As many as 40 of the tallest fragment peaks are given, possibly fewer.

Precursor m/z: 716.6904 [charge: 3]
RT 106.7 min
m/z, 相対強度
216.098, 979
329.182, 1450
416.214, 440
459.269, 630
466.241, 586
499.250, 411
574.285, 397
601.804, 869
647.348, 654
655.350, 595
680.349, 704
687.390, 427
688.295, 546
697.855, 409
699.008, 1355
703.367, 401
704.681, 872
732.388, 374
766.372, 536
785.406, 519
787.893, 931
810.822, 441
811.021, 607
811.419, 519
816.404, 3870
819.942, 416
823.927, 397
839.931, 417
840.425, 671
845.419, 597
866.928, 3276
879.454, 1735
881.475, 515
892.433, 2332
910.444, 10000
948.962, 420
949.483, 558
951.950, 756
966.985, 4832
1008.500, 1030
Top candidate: TNISTGMPFFDHLLDQVGR [90%]
Mods: none; Calculated monoisotopic mass: 2147.0470 Da; Share of listed intensity explained: 58%; Bonds covered: 7 of 18; Measured neutral mass: 2147.049 Da; Stretches of unproven order: T1-N2, M7-L14, Q16-R19
Peak identities: b2+ 216.10, b3+ 329.18, b4+ 416.21, y4+ 459.27, b5-H2O+ 499.25, b6+ 574.29, b7-NH3+ 688.30, b14++ 787.89, y14++ 816.40, y15++ 866.93, y16++ 910.44, y17++ 966.99

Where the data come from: The study develops a proteomic stable isotope probing method that identifies and quantifies 15N incorporation into thousands of proteins from microbial community samples. It was validated with acid mine drainage biofilm standards of known 15N enrichment and then used to follow 15N flow from established into regrowing biofilms over time. These runs are repeat injections of one dynamic SIP sample at the first time point. Digestion was done with trypsin. Recorded with CID fragmentation (instrument: LTQ Orbitrap Velos).